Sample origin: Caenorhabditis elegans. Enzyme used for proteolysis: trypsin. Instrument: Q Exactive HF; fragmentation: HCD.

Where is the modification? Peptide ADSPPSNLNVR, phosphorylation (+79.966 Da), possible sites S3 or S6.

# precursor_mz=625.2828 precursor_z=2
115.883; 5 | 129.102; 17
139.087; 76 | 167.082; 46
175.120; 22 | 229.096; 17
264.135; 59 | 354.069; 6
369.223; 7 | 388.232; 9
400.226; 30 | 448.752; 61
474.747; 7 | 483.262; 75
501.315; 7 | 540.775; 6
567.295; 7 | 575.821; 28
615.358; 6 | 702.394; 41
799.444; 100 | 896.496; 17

Site: S3. Peptide: ADS(ph)PPSNLNVR. The evidence from y8(2+) at 448.752, y6 at 702.394 and y7 at 799.444 fits S3 and not S6.

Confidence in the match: secure
Peak identities: 175.120 is y1 +R; 388.232 is y3 +NV; 501.315 is y4 +L; 615.358 is y5 +N; 702.394 is y6 +S; 799.444 is y7 +P; 400.226 is y7(2+); 896.496 is y8 +P; 448.752 is y8(2+); 354.069 is b3 +ADS(ph); 483.262 is y9-H3PO4(2+); 540.775 is y10-H3PO4(2+)